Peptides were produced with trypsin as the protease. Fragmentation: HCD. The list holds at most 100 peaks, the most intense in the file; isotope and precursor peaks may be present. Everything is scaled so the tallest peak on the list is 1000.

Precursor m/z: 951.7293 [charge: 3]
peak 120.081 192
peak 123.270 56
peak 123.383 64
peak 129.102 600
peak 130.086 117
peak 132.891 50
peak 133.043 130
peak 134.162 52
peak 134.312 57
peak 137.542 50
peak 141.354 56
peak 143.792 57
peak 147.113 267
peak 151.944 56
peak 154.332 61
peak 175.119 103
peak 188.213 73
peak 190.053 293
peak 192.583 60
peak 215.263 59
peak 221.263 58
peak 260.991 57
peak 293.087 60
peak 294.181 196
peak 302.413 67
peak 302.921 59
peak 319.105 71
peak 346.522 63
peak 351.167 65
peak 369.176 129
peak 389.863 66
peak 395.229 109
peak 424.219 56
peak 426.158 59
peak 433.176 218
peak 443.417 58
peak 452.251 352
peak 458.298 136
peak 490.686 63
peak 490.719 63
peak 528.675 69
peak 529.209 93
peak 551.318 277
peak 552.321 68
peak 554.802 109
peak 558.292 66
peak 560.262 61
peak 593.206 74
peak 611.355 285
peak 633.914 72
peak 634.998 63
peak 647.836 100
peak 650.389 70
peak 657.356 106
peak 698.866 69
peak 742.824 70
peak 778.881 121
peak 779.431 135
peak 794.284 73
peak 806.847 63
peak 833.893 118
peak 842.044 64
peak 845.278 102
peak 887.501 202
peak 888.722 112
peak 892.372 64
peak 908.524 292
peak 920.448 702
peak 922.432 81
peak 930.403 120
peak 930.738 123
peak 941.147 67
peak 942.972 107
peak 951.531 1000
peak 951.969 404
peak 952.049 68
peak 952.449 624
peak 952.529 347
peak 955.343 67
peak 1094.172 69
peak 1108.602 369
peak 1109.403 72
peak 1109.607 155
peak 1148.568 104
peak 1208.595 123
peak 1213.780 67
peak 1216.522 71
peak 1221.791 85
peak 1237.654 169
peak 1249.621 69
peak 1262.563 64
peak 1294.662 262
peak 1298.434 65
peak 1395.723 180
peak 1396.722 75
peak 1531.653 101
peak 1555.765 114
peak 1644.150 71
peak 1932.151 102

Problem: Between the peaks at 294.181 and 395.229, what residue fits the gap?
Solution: Observed difference: 101.048. Matching residue: threonine (T). Residue mass: 101.048.

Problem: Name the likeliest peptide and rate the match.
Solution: (ac)-M(ox)KDC(cam)SNGC(cam)SAEC(cam)TGEGGSKEVVGTFK
Est. probability: 99%

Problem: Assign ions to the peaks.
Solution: y(1) (147.11), y(2) (294.18), y(3) (395.23), y(4) (452.25), y(5) (551.32), y(6) (650.39), y(7) (779.43), y(11) (1108.60), y(11)++ (554.80), y(12) (1237.65), y(13) (1294.66), y(13)++ (647.84), y(14) (1395.72), y(25)+++ (888.72), b(1) (190.05), b(3) (433.18), b(4) (593.21), b(6) (794.28), b(7)++ (426.16), b(11) (1298.43), y(1)-H2O (129.10), y(1)-NH3 (130.09), y(16)-H2O++ (833.89), b(3)-CH4SO (369.18), b(4)-CH4SO (529.21), precursor-CH4SO+++ (930.40), int C(cam)SA (319.11), imm F (120.08), imm C(cam) (133.04), y(5) M+1 (552.32), precursor-CH4SO+++ M+1 (930.74), y(11) M+1 (1109.61), y(14) M+1 (1396.72)